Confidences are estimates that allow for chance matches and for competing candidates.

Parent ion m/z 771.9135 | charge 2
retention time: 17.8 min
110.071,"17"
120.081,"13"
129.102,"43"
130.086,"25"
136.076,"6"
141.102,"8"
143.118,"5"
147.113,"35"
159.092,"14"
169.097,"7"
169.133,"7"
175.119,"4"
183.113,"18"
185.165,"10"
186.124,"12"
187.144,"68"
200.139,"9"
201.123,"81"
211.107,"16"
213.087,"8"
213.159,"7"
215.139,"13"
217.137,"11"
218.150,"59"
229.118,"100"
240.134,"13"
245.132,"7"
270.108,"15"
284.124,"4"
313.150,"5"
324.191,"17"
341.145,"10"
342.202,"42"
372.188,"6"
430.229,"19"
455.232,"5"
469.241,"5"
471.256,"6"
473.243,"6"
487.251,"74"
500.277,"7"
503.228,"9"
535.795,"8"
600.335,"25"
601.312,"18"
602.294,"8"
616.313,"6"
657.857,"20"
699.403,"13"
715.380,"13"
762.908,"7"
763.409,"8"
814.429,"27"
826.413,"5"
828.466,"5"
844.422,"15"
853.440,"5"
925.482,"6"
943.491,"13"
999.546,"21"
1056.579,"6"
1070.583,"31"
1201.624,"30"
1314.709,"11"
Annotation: b2 229.118, a2 201.123, y5 487.251, y2 218.150, y1-H2O 129.102, b3 342.202, y1 147.113, y10 1070.583, y11 1201.624, y8 814.429, y1-NH3 130.086, y6 600.335, y9 999.546, y12++ 657.857, y4 430.229, y11++ 601.312, b3-H2O 324.191, b2-H2O 211.107, b7 844.422, int GPD 270.108, y7 699.403, b8 943.491, y12 1314.709, int IM-CO 217.137, int GPDA 341.145, int VI-CO 185.165, y2-H2O 200.139, int MAK(cam)D 503.228, y10++ 535.795, precursor-H2O++ M+1 763.409, int PD 213.087, y9++ 500.277, int VI 213.159, precursor-H2O++ 762.908, int IM 245.132, int AK(cam)DV 471.256, b4 473.243, b8-H2O 925.482, int AK(cam)D 372.188, b9 1056.579, y5-H2O 469.241, b4-H2O 455.232, b7-H2O 826.413, int PDA 284.124
Candidate sequences:
1) EVIMAK(cam)DVIGPDAK (0.90)
Modified residues: carbamidomethylation on K6; Formula: C67H115N17O22S; Theoretical neutral mass: 1541.8123 Da; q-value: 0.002; Protein match: Phosphoglycerate kinase (pgk, A3DBQ0); Observed mass: 1541.812 Da

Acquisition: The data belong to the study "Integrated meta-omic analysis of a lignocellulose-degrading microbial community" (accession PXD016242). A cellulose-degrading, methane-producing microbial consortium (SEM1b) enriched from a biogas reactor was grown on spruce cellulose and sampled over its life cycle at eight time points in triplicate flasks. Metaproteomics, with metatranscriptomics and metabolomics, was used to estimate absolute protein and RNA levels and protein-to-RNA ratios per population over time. Proteolysis was carried out with trypsin. Setup: Q Exactive, HCD.